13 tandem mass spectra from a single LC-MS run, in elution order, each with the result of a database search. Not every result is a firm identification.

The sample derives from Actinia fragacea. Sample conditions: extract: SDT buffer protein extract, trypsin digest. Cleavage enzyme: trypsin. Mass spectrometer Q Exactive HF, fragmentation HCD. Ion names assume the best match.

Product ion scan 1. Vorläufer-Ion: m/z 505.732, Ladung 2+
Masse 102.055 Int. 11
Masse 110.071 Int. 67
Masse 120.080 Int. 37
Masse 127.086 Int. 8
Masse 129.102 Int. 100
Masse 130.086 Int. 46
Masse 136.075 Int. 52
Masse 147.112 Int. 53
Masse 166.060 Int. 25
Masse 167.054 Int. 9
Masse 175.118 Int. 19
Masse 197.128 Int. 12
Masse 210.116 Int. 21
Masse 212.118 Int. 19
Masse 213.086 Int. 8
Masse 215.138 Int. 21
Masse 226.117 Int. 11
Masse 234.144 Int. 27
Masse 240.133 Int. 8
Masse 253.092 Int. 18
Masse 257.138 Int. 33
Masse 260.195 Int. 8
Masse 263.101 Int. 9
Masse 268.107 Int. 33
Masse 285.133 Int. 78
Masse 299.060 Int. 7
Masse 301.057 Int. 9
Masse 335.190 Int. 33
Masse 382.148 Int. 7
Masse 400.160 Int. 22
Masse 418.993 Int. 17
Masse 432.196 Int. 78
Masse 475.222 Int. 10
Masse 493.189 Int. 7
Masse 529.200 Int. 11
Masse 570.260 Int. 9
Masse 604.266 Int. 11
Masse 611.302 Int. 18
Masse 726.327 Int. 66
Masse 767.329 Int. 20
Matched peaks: [(102.055, "E immonium"), (110.071, "H immonium"), (120.080, "F immonium"), (129.102, "y1-H2O"), (130.086, "y1-NH3"), (136.075, "Y immonium"), (147.112, "y1"), (253.092, "int. HD"), (257.138, "a2"), (285.133, "b2"), (382.148, "b3-H2O"), (400.160, "b3"), (432.196, "y7++"), (529.200, "b4"), (611.302, "y5"), (726.327, "y6")]
Best candidate: FHDETAYK [good]
PTMs: none; Formula: C46H63N11O15; Explained intensity: 66%; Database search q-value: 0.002; Stretches of unproven order: T5-Y7

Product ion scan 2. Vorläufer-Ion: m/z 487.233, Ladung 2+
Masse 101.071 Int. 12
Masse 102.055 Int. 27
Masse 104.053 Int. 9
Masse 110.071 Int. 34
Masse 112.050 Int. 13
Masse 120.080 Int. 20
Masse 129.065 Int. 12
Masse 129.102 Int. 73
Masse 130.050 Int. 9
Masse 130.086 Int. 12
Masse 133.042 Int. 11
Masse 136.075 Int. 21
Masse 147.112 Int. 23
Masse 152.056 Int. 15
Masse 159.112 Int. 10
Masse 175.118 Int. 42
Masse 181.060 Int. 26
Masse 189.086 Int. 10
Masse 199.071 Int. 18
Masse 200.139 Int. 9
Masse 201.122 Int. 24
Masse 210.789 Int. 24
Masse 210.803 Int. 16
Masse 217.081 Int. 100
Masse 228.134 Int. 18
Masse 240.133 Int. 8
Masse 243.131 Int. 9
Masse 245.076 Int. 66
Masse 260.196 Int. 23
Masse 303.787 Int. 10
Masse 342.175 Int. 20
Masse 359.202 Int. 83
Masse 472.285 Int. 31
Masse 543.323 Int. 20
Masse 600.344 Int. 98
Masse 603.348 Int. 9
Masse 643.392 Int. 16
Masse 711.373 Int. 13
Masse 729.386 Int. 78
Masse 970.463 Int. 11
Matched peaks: [(101.071, "int. GA-CO"), (102.055, "E immonium"), (129.065, "int. GA"), (175.118, "y1"), (217.081, "a2"), (228.134, "y4-NH3++"), (245.076, "b2"), (342.175, "y3-NH3"), (359.202, "y3"), (472.285, "y4"), (543.323, "y5"), (600.344, "y6"), (711.373, "y7-H2O"), (729.386, "y7")]
Best candidate: DEEGALPSR [firm]
PTMs: none; Formula: C39H64N12O17; Explained intensity: 57%; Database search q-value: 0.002; Stretches of unproven order: D1-E2, P7-S8

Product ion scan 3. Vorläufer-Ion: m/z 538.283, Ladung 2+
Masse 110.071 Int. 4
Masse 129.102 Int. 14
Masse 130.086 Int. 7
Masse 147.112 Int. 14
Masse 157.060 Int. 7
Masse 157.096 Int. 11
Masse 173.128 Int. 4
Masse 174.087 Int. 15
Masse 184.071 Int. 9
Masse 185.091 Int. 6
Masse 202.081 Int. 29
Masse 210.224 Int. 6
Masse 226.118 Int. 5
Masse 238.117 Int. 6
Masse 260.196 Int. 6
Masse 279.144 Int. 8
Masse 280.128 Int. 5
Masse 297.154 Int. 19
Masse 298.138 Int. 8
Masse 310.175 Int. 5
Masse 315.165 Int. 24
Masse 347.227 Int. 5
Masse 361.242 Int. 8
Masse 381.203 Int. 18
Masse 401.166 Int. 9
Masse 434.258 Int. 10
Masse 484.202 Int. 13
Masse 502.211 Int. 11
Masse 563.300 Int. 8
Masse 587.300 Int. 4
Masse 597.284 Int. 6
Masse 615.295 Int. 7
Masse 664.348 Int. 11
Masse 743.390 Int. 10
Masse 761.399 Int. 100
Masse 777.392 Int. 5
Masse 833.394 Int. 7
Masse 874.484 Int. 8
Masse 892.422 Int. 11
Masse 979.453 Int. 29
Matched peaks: [(129.102, "y1-H2O"), (130.086, "y1-NH3"), (147.112, "y1"), (174.087, "a2"), (184.071, "b2-H2O"), (202.081, "b2"), (260.196, "y2"), (297.154, "b3-H2O"), (298.138, "b3-NH3"), (315.165, "b3"), (381.203, "y6++"), (502.211, "int. DEEK"), (743.390, "y6-H2O"), (761.399, "y6"), (874.484, "y7")]
Best candidate: NSIDEEKLK [fair]

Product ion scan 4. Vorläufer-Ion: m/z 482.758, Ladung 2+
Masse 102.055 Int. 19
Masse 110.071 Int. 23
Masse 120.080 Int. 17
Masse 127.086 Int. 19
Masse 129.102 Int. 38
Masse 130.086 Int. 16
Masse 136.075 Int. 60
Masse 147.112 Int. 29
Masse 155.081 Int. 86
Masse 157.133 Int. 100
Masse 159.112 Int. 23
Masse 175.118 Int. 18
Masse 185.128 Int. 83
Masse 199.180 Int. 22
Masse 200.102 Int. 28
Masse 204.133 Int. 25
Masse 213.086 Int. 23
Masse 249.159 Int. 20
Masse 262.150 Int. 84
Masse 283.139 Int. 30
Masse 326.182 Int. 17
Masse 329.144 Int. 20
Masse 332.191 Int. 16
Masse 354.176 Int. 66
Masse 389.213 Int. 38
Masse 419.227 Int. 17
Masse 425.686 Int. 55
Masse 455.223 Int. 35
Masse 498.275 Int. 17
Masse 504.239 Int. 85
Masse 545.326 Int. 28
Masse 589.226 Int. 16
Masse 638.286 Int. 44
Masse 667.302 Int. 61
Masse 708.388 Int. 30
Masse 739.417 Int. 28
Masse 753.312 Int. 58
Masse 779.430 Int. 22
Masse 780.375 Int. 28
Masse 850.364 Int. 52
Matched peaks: no assignments
Best candidate: unassigned

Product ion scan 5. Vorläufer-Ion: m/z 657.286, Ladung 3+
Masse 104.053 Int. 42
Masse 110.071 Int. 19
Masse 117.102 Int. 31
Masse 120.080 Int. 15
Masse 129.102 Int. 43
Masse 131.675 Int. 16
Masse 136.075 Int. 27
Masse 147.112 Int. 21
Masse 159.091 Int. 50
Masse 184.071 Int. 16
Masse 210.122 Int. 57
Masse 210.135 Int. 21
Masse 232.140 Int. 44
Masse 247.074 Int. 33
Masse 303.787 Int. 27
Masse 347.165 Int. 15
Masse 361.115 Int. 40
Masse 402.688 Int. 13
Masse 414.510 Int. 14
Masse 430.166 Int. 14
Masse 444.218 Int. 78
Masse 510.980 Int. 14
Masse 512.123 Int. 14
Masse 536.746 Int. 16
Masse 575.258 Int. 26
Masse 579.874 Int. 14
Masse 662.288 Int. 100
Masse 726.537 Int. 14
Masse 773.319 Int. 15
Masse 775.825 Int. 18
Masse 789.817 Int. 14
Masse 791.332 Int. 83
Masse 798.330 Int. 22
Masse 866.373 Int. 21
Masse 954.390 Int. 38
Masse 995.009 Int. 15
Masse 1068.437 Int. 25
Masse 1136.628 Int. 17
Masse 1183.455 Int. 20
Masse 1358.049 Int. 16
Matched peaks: no assignments
Best candidate: none found

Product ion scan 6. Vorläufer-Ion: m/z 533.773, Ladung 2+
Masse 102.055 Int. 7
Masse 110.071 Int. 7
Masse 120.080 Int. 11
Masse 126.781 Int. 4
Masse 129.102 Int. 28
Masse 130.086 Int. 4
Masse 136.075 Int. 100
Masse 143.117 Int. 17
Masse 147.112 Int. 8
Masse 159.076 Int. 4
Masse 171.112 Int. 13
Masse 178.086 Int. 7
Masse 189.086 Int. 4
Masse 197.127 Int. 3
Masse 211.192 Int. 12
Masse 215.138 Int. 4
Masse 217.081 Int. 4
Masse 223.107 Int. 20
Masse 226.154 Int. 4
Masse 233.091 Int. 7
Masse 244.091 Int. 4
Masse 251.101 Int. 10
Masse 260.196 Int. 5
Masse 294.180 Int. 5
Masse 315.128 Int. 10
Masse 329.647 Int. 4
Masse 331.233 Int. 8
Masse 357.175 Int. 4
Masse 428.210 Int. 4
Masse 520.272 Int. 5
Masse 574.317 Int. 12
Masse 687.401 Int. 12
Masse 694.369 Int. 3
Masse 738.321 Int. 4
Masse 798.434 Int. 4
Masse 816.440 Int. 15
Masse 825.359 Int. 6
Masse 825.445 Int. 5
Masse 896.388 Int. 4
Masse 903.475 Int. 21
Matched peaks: no assignments
Best candidate: unidentified

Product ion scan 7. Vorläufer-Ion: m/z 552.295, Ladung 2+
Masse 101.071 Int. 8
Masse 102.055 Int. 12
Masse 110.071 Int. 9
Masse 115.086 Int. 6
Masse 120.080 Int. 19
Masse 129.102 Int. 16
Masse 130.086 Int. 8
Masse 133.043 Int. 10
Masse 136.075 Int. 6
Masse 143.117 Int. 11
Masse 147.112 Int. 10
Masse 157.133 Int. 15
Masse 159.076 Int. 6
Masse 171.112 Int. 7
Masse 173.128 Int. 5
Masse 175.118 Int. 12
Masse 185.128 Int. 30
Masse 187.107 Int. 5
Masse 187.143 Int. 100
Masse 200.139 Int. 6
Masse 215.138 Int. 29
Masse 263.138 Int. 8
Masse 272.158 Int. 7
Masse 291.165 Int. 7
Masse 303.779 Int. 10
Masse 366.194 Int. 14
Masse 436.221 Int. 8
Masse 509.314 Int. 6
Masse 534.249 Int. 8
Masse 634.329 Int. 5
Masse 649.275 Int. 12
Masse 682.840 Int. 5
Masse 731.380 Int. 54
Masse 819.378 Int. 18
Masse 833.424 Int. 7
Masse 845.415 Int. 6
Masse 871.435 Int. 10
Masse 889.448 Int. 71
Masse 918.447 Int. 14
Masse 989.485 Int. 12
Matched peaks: [(101.071, "Q immonium"), (120.080, "F immonium"), (143.117, "int. IG-CO"), (159.076, "int. GT"), (171.112, "int. IG"), (175.118, "y1"), (187.143, "a2"), (215.138, "b2"), (272.158, "b3"), (366.194, "y6++"), (436.221, "y8-H2O++"), (634.329, "y5"), (731.380, "y6"), (871.435, "y8-H2O"), (889.448, "y8")]
Best candidate: TIGTPSFQPR [good]
PTMs: none; Formula: C49H78N14O15; Explained intensity: 59%; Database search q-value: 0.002; Stretches of unproven order: T1-I2, S6-P9

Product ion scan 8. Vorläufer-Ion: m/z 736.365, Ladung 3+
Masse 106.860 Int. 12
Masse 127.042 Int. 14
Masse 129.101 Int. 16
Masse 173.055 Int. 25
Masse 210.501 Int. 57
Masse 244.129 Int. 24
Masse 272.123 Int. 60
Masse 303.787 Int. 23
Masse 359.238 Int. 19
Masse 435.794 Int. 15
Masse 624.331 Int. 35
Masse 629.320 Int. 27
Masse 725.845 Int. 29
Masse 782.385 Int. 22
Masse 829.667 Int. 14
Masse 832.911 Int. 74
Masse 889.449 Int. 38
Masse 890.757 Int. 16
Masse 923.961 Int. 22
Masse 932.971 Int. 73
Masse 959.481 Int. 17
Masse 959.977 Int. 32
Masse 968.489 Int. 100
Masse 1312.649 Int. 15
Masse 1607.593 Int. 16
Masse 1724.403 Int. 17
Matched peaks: no assignments
Best candidate: unknown

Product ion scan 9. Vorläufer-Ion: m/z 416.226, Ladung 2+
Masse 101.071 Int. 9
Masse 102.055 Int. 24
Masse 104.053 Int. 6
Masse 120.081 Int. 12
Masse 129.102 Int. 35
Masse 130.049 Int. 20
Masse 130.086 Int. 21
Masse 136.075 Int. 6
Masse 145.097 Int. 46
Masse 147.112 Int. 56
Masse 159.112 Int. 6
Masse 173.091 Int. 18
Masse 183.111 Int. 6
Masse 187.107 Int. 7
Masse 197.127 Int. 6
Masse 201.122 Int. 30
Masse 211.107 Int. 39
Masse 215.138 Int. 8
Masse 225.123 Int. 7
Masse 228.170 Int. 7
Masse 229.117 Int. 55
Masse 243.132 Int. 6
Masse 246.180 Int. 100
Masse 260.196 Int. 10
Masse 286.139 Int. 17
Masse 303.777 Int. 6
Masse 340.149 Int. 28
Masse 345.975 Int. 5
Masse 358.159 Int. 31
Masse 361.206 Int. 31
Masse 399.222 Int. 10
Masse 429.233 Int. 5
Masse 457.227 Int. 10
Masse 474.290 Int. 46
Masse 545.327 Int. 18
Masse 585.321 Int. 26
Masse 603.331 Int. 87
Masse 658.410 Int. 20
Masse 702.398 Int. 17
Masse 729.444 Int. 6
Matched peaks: [(102.055, "a1"), (129.102, "y1-H2O"), (130.049, "b1"), (130.086, "y1-NH3"), (147.112, "y1"), (201.122, "a2"), (211.107, "b2-H2O"), (215.138, "int. EI-CO"), (225.123, "int. EI-H2O"), (228.170, "y2-H2O"), (229.117, "b2"), (243.132, "int. EI"), (246.180, "y2"), (340.149, "b3-H2O"), (358.159, "b3"), (361.206, "y3"), (457.227, "int. VEID"), (474.290, "y4"), (585.321, "y5-H2O"), (603.331, "y5"), (702.398, "y6")]
Best candidate: (ac)-SVEIDVK [good]
PTMs: acetylation on the N-terminus; Formula: C36H62N8O14; Explained intensity: 76%; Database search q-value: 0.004; Stretches of unproven order: none

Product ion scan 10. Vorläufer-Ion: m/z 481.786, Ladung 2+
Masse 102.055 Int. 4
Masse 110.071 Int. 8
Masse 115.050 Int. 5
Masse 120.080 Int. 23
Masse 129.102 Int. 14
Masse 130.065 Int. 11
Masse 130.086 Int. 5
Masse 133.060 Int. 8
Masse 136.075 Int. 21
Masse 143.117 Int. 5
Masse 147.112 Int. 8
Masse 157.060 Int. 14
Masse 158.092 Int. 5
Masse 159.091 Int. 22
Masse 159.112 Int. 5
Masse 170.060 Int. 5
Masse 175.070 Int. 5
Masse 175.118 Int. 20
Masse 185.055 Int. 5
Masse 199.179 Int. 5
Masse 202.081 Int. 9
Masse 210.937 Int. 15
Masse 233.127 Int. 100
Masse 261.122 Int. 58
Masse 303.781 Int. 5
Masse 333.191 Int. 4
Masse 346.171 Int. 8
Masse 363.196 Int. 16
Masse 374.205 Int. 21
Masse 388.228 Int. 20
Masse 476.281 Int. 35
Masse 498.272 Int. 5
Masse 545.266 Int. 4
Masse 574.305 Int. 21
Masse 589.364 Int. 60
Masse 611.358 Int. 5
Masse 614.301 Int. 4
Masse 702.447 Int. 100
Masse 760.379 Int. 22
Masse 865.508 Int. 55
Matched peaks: [(129.102, "y1-H2O"), (130.086, "y1-NH3"), (147.112, "y1"), (202.081, "int. NS"), (233.127, "a2"), (261.122, "b2"), (374.205, "b3"), (476.281, "y4"), (589.364, "y5"), (702.447, "y6")]
Best candidate: M(ox)LLLKNSK [tentative]

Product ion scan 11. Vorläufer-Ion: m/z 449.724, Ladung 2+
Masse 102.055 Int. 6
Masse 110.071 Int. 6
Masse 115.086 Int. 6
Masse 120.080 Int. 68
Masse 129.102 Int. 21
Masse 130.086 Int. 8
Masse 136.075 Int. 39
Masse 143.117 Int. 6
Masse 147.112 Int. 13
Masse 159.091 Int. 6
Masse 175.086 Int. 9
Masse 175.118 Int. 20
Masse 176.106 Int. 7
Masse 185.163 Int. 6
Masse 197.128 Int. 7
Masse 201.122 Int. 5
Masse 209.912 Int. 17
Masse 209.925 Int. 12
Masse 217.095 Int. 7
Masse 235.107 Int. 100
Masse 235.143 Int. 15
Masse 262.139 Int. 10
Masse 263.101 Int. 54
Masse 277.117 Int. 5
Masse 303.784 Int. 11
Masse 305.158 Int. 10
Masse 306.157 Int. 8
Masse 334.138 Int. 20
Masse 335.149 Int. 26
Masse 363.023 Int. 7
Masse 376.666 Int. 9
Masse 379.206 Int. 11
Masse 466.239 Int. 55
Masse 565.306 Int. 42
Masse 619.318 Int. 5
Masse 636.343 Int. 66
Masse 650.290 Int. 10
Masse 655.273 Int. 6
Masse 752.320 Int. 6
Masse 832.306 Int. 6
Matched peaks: [(120.080, "F immonium"), (175.118, "y1"), (235.107, "a2"), (263.101, "b2"), (305.158, "y2-NH3"), (334.138, "b3"), (379.206, "y3"), (466.239, "y4"), (565.306, "y5"), (619.318, "y6-NH3"), (636.343, "y6")]
Best candidate: DFAVSGFR [good]
PTMs: none; Formula: C41H59N11O12; Explained intensity: 60%; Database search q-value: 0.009; Stretches of unproven order: D1-F2, G6-F7

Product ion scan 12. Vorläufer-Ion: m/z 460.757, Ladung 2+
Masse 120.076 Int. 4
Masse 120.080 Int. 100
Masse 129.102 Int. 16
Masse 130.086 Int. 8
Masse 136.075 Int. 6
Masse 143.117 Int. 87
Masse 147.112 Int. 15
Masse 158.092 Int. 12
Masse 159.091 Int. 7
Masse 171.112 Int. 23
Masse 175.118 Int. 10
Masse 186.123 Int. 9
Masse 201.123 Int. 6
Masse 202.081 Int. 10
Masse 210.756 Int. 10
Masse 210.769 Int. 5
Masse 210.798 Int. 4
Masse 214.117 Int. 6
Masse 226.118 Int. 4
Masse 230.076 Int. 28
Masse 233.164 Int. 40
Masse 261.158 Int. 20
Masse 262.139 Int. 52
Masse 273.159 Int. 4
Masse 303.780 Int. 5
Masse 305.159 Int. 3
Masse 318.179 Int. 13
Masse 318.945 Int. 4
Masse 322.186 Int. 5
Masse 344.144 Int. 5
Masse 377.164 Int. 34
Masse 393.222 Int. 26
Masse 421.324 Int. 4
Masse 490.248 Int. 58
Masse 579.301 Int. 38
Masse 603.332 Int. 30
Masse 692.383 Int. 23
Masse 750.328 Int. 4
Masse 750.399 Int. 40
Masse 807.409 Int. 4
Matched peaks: [(120.080, "F immonium"), (129.102, "y1-H2O"), (130.086, "y1-NH3"), (143.117, "a2"), (147.112, "y1"), (171.112, "b2"), (233.164, "int. LF-CO"), (261.158, "int. LF"), (262.139, "y2"), (318.179, "b3"), (344.144, "int. IDD"), (377.164, "y3"), (490.248, "y4"), (603.332, "y5"), (750.399, "y6")]
Best candidate: GLFIIDDK [good]
PTMs: none; Formula: C43H69N9O13; Explained intensity: 69%; Stretches of unproven order: G1-L2

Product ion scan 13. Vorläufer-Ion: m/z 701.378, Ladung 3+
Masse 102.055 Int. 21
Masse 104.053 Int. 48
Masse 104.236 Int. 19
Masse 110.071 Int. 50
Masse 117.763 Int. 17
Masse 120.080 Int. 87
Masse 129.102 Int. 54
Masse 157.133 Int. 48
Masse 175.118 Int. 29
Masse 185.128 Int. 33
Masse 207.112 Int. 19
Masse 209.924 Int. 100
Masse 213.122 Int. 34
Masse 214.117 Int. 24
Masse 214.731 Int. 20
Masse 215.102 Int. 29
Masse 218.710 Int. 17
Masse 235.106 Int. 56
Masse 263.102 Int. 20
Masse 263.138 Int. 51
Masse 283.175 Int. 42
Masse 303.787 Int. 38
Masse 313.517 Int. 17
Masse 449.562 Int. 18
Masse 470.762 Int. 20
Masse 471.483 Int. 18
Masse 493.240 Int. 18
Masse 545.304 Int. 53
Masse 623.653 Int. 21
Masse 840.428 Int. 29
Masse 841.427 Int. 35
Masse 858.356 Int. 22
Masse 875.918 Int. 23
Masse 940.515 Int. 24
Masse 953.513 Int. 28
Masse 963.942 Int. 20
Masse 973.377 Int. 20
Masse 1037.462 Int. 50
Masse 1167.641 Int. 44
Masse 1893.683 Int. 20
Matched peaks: no assignments
Best candidate: no confident match